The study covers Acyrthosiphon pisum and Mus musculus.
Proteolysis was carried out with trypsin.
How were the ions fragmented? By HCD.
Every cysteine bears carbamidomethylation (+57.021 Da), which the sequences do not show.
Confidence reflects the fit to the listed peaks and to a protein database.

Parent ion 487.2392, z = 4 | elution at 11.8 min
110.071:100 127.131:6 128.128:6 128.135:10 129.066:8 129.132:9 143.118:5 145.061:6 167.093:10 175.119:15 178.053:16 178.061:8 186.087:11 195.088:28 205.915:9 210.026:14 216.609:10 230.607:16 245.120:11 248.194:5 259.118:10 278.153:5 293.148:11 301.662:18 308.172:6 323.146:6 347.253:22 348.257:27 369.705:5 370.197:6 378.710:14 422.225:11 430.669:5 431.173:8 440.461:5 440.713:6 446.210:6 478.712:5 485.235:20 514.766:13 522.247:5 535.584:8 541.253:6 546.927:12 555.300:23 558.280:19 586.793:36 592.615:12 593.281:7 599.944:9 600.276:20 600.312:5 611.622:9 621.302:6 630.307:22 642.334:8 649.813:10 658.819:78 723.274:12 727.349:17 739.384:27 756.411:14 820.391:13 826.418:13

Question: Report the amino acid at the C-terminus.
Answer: R, arginine.

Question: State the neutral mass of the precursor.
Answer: Subtract 1.00728 from the m/z and multiply the result by 4: 1944.928 Da.

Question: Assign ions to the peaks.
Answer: y1 (175.119) | y7 (756.411) | y7^2 (378.710) | y8^2 (422.225) | y10^2 (514.766) | y11^2 (558.280) | y12^2 (586.793) | y14^2 (658.819) | y15^2 (727.349) | y15^3 (485.235) | y17^3 (546.927) | y18^3 (592.615) | y19^3 (611.622) | b3 (308.172) | b6 (630.307) | y5-NH3 (555.300) | y5-NH3^2 (278.153) | y6-NH3 (642.334) | y7-NH3 (739.384) | y7-H2O^2 (369.705) | y7-NH3^2 (370.197) | y8-NH3 (826.418) | y13-H2O^2 (621.302) | y14-H2O^2 (649.813) | a2 (143.118) | int. GS (145.061) | int. GH-CO (167.093) | int. GQ (186.087) | int. GH (195.088) | int. HGQ (323.146) | imm(H) (110.071)

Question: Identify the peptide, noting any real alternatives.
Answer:
1. LGHGQHGSGSGQSPSPSRGR (99%)

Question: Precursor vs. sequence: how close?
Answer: The m/z should be 487.2388 in theory, so the error is +0.7 ppm.

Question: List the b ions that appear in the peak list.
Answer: b3 and b6.

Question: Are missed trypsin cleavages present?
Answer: Missed after R18; count 1.